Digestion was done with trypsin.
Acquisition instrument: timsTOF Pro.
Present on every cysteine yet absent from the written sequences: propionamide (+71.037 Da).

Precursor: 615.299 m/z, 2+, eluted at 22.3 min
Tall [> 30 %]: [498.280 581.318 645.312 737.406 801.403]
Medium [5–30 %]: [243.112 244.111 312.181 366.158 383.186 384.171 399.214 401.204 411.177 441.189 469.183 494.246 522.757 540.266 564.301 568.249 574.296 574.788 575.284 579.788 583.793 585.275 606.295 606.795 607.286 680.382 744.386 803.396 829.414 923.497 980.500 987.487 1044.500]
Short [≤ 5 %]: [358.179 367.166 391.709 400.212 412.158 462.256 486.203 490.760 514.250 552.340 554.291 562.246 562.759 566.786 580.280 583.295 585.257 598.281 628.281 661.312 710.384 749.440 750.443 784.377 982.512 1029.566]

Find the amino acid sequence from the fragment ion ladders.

A neutral mass of 1228.583 Da follows from the precursor at m/z 615.299 with charge 2+.

y ladder, read from the C-terminal end, beginning with water plus a proton (19.018):
y2 312.181: +293.163 = maybe H + R; order not shown
y3 399.214: +87.033 = S
y4 498.280: +99.066 = V
y5 645.312: +147.032 = M(+15.99)
y6 744.386: +99.074 = V
y7 801.403: +57.017 = G
y8 987.487: +186.084 = W
y9 1044.500: +57.013 = G
The whole peptide (MH+) lies 185.09 above the last y ion, matching maybe A + N, or G + Q; order not shown

From a start of one proton (1.007), the b ions read from the N-terminal end:
b 243.112: +242.105 = maybe N + Q; order not shown
b 486.203: +243.091 = maybe D + Q, or E + N, or G + W; order not shown
b 585.275: +99.072 = V

Together the steps give [185.09 Da]GWGVM[+15.9949]VS[293.163 Da], with each open stretch written as its mass.

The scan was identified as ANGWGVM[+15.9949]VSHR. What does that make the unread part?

Gap 185.09 -> AN (185.080)
Gap 293.163 -> HR (293.160)
Peptide mass: 1228.577 Da (calculated).

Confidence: 0.99
Identified fragments:
243.11  b3+
312.18  y2+
399.21  y3+
401.20  y7++
411.18  b4-H2O+
412.16  b4-NH3+
469.18  b5-NH3+
486.20  b5+
490.76  y9-CH4SO++
494.25  y8++
498.28  y4+
514.25  y9-NH3++
522.76  y9++
568.25  b6-NH3+
579.79  y10++
581.32  y5-CH4SO+
583.30  p-CH4SO++
585.28  b6+
606.30  p-H2O++
628.28  y5-NH3+
645.31  y5+
680.38  y6-CH4SO+
737.41  y7-CH4SO+
744.39  y6+
784.38  y7-NH3+
801.40  y7+
987.49  y8+
1044.50  y9+